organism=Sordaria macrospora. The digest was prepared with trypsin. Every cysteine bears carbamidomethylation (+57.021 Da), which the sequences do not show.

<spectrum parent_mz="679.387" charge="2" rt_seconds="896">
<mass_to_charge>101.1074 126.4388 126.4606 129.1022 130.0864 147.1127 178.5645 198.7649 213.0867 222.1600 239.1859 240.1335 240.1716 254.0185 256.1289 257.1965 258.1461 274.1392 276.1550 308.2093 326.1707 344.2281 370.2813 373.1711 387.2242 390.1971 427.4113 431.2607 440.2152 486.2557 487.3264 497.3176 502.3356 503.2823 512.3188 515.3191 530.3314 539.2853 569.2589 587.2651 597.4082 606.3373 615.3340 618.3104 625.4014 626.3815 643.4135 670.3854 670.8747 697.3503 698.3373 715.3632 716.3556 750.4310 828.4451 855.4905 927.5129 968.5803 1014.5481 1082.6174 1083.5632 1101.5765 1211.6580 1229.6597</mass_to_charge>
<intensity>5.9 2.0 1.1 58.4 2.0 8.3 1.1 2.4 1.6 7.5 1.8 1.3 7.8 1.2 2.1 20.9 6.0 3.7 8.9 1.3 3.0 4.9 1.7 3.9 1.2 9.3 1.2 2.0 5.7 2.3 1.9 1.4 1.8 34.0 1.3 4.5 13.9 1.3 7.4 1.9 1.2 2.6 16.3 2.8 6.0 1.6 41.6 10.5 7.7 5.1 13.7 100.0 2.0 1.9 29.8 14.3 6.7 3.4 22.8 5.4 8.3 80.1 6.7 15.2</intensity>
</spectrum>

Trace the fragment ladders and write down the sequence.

For the precursor at m/z 679.387 in charge state 2+, the neutral mass is 1356.759 Da.

y ladder, read from the C-terminal end, beginning with water plus a proton (19.018):
y1 147.1127: +128.0949 = K
y2 276.1550: +129.0423 = E
y3 390.1971: +114.0421 = N
y4 503.2823: +113.0852 = L/I
y5 618.3104: +115.0281 = D
y6 715.3632: +97.0528 = P
y7 828.4451: +113.0819 = L/I
y8 927.5129: +99.0678 = V
y9 1014.5481: +87.0352 = S
y10 1101.5765: +87.0284 = S
y11 1229.6597: +128.0832 = K
Interval from the last y ion to the full peptide (MH+): 128.11 = K

The b series is read from the N-terminus and starts from a proton (1.007):
b2 257.1965: +256.1892 = a gap consistent with K + K
b3 344.2281: +87.0316 = S
b4 431.2607: +87.0326 = S
b5 530.3314: +99.0707 = V
b6 643.4135: +113.0821 = L/I
b8 855.4905: +212.0770 = a gap that could be D + P
b9 968.5803: +113.0898 = L/I
b10 1082.6174: +114.0371 = N
b11 1211.6580: +129.0406 = E
Subtract the last b ion from the whole peptide (MH+, less water): 128.10 = K

Match: KKSSVIPDLNEK, calculated mass 1356.761 Da. Telling L from I takes more than these masses.

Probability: 0.99
Ions assigned:
- y1, 147.1127
- y2, 276.1550
- y3, 390.1971
- y4, 503.2823
- y5, 618.3104
- y6, 715.3632
- y7, 828.4451
- y8, 927.5129
- y9, 1014.5481
- y10, 1101.5765
- y11, 1229.6597
- y11²⁺, 615.3340
- b2, 257.1965
- b3, 344.2281
- b4, 431.2607
- b5, 530.3314
- b6, 643.4135
- b8, 855.4905
- b9, 968.5803
- b10, 1082.6174
- b11, 1211.6580
- b11²⁺, 606.3373
- y1-H2O, 129.1022
- y1-NH3, 130.0864
- y2-H2O, 258.1461
- y3-NH3, 373.1711
- y4-NH3, 486.2557
- y6-H2O, 697.3503
- y6-NH3, 698.3373
- y10-H2O, 1083.5632
- b2-H2O, 239.1859
- b2-NH3, 240.1716
- b5-H2O, 512.3188
- b6-H2O, 625.4014
- b6-NH3, 626.3815
- a1, 101.1074
- a5, 502.3356
- precursor-H2O²⁺, 670.3854
- precursor-NH3²⁺, 670.8747
- int(PD), 213.0867
- int(SSV-H2O), 256.1289
- int(SSV), 274.1392
- int(IPD), 326.1707
- int(SSVI), 387.2242
- int(PDLN), 440.2152
- int(PDLNE), 569.2589